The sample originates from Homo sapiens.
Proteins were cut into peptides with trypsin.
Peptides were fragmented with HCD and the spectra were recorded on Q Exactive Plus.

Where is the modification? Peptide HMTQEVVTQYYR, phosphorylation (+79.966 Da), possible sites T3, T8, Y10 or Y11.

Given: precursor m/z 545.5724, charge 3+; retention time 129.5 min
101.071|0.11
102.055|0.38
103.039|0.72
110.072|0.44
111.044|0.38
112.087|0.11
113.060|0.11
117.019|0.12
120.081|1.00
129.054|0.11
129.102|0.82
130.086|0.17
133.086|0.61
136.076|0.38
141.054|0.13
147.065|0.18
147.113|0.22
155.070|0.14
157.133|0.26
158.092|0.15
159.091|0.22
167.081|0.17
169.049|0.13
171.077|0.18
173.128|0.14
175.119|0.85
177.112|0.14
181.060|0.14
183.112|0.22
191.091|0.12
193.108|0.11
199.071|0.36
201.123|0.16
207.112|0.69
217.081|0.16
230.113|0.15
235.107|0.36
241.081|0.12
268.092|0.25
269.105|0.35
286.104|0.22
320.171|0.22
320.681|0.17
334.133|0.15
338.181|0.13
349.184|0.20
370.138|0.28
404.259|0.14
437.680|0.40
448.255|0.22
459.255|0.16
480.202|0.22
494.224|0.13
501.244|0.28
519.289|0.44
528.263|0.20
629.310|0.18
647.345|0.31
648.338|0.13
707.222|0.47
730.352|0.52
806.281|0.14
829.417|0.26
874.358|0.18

Site = T3; peptide = HMT(ph)QEVVTQYYR. On the basis of b5 at 707.222, y5 at 730.352 and y6 at 829.417, the site that fits is T3, not T8. Modification at T3 explains y3 at 501.244, b5 at 707.222 and y5 at 730.352; modification at Y10 does not. The ions y3 at 501.244, b5 at 707.222 and y5 at 730.352 fit T3 and not Y11.

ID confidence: 99%
Fragment annotation:
- imm. Q, 101.071
- imm. E, 102.055
- imm. H, 110.072
- imm. R-17, 112.087
- imm. Y, 136.076
- y1-17, 158.092
- y1, 175.119
- b2, 269.105
- y2-18, 320.171
- y2, 338.181
- b4-98, 480.202
- y3, 501.244
- y4, 629.310
- b5, 707.222
- y5, 730.352
- b6, 806.281
- y6, 829.417